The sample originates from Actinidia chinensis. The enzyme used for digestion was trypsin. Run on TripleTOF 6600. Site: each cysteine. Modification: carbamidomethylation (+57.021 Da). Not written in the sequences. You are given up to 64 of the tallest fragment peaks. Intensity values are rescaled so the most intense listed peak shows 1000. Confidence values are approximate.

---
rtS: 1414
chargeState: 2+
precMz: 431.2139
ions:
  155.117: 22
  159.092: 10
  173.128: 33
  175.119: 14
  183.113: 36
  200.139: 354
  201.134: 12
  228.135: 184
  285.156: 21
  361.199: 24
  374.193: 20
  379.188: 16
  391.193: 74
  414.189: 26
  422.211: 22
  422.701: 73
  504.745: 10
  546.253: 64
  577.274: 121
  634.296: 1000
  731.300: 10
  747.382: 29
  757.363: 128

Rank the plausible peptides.
NLGWSER
Estimated probability: 0.99
Alternatives: -

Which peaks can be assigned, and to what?
175.119 = y1 | 391.193 = y3 | 577.274 = y4 | 634.296 = y5 | 747.382 = y6 | 374.193 = y6(2+) | 228.135 = b2 | 285.156 = b3 | 200.139 = a2 | 422.211 = p-18(2+) | 422.701 = p-17(2+) | 159.092 = Imm-W

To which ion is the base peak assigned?
It is y5 at m/z 634.296: the last 5 residues (GWSER), charge 1+.

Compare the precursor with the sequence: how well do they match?
From the calculated m/z, 431.2143, an error of -0.9 ppm follows.

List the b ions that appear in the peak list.
b2 and b3.

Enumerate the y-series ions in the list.
y1, y3, y4, y5 and y6.